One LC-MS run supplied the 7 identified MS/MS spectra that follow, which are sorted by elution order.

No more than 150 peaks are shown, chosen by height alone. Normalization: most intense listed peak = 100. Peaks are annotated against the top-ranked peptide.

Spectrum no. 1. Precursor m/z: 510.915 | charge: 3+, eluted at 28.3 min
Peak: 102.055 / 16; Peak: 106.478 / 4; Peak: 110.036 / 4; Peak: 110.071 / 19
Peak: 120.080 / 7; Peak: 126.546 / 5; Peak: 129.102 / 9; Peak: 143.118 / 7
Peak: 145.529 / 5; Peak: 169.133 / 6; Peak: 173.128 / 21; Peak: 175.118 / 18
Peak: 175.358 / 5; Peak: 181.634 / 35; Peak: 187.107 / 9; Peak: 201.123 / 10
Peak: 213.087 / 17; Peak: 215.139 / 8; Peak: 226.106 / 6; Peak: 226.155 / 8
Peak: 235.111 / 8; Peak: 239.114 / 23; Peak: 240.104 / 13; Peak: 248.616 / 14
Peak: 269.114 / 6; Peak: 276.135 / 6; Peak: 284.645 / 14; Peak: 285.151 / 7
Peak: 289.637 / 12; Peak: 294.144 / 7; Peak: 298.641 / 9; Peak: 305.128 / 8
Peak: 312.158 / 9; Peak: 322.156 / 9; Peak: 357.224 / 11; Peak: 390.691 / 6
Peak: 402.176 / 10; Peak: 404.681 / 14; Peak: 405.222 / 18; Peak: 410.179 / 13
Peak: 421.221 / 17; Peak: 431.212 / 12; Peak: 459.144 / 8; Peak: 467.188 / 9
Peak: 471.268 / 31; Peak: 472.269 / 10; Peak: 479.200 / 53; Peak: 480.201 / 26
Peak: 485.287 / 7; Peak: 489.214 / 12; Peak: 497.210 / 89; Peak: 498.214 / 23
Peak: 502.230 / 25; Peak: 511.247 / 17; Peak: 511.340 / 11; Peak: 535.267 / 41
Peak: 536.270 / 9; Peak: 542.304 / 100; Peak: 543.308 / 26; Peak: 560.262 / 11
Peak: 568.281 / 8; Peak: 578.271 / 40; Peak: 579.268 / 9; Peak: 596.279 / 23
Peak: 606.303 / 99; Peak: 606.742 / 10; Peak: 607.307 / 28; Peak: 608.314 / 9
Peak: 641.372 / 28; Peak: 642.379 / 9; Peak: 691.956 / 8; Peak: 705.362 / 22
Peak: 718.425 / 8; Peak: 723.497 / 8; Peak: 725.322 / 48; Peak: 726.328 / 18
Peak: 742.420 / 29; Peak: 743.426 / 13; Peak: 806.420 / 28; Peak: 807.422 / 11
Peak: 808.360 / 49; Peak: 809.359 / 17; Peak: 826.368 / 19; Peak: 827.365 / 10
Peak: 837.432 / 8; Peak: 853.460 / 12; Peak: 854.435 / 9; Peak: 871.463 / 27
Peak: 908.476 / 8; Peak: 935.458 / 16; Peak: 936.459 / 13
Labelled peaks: 542.304 y5-CH4SO, 606.303 y5, 497.210 b5, 479.200 b5-H2O, 808.360 b8-H2O, 725.322 b7, 535.267 y4, 578.271 b6-H2O, 471.268 y4-CH4SO, 742.420 y7-CH4SO, 806.420 y7, 607.307 y5 iso1, 641.372 y6-CH4SO, 871.463 y8-CH4SO, 480.201 b5-H2O iso1, 543.308 y5-CH4SO iso1, 498.214 b5 iso1, 596.279 b6, 239.114 b2, 173.128 int. TV-CO, 826.368 b8, 110.071 imm. H, 175.118 y1, 726.328 b7 iso1, 421.221 y3, 809.359 b8-H2O iso1, 935.458 y8, 102.055 imm. E, 404.681 b8-H2O++, 410.179 b4, 240.104 b5-H2O++, 743.426 y7-CH4SO iso1, 936.459 y8 iso1, 289.637 b6-H2O++, 357.224 y3-CH4SO, 807.422 y7 iso1, 201.123 int. TV, 472.269 y4-CH4SO iso1, 827.365 b8 iso1, 187.107 int. SV, 322.156 y2, 536.270 y4 iso1, 298.641 b6++, 642.379 y6-CH4SO iso1, 608.314 y5 iso2, 579.268 b6-H2O iso1, 305.128 y2-NH3, 568.281 a6
Proposed peptide: HTGNSVETVANVM(+15.99)R (99%)
Modified residues: oxidation on M13 | Bonds covered: 11 of 13 | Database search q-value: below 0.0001 | Observed mass: 1529.723 Da | Stretches of unproven order: H1-T2, G3-N4

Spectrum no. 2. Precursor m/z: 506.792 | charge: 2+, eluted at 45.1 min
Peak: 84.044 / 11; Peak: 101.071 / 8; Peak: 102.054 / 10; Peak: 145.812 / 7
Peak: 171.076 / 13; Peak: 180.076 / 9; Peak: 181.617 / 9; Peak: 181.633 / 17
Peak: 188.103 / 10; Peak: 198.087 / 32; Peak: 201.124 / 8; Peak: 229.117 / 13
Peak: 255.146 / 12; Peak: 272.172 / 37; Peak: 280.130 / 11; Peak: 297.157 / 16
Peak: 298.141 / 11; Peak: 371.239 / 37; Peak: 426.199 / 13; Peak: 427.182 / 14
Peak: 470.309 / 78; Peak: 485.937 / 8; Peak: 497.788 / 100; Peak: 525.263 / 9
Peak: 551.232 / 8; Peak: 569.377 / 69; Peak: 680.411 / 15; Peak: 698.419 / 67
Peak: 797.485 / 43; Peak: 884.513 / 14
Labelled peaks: 497.788 parent-H2O++, 470.309 y4, 569.377 y5, 698.419 y6, 797.485 y7, 272.172 y2, 371.239 y3, 198.087 b2-H2O, 297.157 b3-H2O, 680.411 y6-H2O, 427.182 b4-NH3, 884.513 y8, 229.117 int. VE, 426.199 b4-H2O, 255.146 y2-NH3, 84.044 imm. E-H2O, 298.141 b3-NH3, 102.054 imm. E, 188.103 a2, 525.263 b5-H2O, 101.071 a1, 201.124 int. VE-CO
Proposed peptide: QSVEVVVPR (99%)
Modified residues: none | Bonds covered: 7 of 8 | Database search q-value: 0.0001 | Observed mass: 1011.569 Da | Stretches of unproven order: P8-R9

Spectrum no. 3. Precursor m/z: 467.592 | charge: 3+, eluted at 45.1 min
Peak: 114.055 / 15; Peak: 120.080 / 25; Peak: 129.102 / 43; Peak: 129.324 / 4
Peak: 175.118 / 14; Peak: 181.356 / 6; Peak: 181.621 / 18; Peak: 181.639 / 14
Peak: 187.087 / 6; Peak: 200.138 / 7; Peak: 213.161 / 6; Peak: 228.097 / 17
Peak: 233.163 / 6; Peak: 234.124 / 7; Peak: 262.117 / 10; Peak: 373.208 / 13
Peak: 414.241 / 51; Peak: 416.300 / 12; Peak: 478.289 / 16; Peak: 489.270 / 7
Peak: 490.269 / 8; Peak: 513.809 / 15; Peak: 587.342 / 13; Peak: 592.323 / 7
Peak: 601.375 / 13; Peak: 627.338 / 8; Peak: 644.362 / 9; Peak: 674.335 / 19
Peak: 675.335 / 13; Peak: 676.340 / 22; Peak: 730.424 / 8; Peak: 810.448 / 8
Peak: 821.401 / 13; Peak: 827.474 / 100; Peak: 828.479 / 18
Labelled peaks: 827.474 y7, 414.241 y7++, 120.080 imm. F, 828.479 y7 iso1, 228.097 b2, 478.289 y8++, 114.055 b1, 513.809 y9++, 175.118 y1, 601.375 y5, 587.342 y10++, 416.300 y3, 262.117 int. NF, 644.362 y11++, 730.424 y6, 810.448 y7-NH3, 200.138 y3-NH3++, 234.124 int. NF-CO
Proposed peptide: (+42.01)-ANFAKPENALKR (99%)
Modified residues: acetylation on the N-terminus | Bonds covered: 9 of 11 | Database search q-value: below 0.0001 | Observed mass: 1399.754 Da | Stretches of unproven order: N8-A9, L10-K11

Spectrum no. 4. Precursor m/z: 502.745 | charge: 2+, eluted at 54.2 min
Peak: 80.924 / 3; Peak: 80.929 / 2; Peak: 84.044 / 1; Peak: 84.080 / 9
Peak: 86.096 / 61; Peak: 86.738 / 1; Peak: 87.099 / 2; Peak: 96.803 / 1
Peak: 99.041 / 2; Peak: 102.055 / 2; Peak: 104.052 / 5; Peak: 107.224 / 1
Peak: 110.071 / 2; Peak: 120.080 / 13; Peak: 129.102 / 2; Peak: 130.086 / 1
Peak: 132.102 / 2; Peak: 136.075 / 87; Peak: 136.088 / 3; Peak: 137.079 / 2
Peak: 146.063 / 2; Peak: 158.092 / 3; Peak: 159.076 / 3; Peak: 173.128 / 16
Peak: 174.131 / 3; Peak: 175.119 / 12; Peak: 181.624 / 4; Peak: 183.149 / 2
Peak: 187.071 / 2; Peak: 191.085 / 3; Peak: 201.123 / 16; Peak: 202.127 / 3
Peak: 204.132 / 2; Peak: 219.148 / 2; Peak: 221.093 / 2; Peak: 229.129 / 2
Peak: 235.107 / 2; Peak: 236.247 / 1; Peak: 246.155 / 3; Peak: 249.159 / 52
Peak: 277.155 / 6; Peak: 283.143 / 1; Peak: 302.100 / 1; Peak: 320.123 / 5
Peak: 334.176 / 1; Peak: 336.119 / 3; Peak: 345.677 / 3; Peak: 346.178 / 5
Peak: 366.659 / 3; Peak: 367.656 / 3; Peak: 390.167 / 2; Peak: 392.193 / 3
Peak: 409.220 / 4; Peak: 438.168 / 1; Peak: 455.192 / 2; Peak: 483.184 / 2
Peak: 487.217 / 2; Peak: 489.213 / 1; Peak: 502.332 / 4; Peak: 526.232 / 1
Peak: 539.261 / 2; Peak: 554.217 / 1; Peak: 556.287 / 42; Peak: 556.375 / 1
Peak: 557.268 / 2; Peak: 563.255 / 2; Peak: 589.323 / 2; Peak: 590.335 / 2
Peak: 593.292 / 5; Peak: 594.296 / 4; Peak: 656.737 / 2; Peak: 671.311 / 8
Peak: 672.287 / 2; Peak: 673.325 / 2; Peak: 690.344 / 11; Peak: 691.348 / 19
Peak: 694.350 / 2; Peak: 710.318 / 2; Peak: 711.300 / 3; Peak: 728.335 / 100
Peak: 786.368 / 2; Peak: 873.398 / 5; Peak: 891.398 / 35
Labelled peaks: 728.335 y6, 136.075 imm. Y, 86.096 imm. L/I, 249.159 a2, 556.287 y4, 891.398 y7, 120.080 imm. F, 175.119 y1, 671.311 y5, 277.155 b2, 320.123 int. GDF, 873.398 y7-H2O, 409.220 y3, 392.193 y3-NH3, 336.119 int. YGD, 711.300 y6-NH3, 158.092 y1-NH3, 246.155 y2, 229.129 y2-NH3, 221.093 int. YG, 710.318 y6-H2O, 87.099 imm. L/I iso1, 483.184 int. YGDF, 137.079 imm. Y iso1, 235.107 int. YA, 539.261 y4-NH3, 334.176 b3
Proposed peptide: LYGDFYAR (99%)
Modified residues: none | Bonds covered: 7 of 7 | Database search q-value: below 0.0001 | Species: Arabidopsis thaliana | Observed mass: 1003.475 Da | Stretches of unproven order: none

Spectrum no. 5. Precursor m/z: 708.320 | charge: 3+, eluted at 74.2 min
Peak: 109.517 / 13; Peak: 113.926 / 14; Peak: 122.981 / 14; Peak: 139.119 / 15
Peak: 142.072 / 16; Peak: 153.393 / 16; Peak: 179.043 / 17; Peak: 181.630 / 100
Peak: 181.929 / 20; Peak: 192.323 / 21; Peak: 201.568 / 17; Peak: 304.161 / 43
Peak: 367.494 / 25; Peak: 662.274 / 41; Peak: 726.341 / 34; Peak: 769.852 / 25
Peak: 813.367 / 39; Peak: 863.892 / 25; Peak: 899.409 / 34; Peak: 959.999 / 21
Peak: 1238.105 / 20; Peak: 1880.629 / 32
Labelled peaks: 304.161 y2, 662.274 y6, 813.367 y15++, 726.341 y13++, 899.409 y17++, 769.852 y14++, 863.892 y16++
Proposed peptide: (+42.01)-ADPATSSPLLDDHVGGEDER (90%)
Modified residues: acetylation on the N-terminus | Bonds covered: 7 of 19 | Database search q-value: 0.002 | Observed mass: 2121.938 Da | Stretches of unproven order: A1-P3, P8-V14, G15-D18, E19-R20

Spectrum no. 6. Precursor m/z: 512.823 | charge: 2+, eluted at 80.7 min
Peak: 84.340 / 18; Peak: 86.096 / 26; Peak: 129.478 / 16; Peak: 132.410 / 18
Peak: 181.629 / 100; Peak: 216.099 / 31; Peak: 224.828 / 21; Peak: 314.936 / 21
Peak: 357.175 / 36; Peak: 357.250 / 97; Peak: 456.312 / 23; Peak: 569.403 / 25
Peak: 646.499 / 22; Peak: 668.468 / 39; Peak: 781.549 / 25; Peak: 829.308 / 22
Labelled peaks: 357.250 y3, 668.468 y6, 357.175 b3, 216.099 a2, 86.096 imm. L/I, 781.549 y7, 569.403 y5, 456.312 y4
Proposed peptide: NELVLVPLK (99%)
Modified residues: none | Bonds covered: 5 of 8 | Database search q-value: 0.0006 | Observed mass: 1023.631 Da | Stretches of unproven order: N1-E2, P7-K9

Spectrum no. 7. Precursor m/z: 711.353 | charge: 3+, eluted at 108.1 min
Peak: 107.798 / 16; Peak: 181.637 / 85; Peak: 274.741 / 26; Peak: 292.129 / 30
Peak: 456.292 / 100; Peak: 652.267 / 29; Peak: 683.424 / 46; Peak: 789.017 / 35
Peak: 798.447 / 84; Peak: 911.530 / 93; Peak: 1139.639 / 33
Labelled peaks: 456.292 y4, 911.530 y8, 798.447 y7, 683.424 y6, 1139.639 y10, 292.129 int. YQ, 652.267 b5
Proposed peptide: IDEMYQVNPMLDNLPAIR (90%)
Modified residues: none | Bonds covered: 6 of 17 | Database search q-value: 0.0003 | Observed mass: 2131.037 Da | Stretches of unproven order: I1-Y5, Q6-N8, P9-M10, N13-L14, P15-R18

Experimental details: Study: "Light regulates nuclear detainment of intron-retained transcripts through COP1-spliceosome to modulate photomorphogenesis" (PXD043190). Sample: Arabidopsis thaliana. Proteins were digested with trypsin. Note that the data were acquired on Orbitrap Fusion with HCD fragmentation.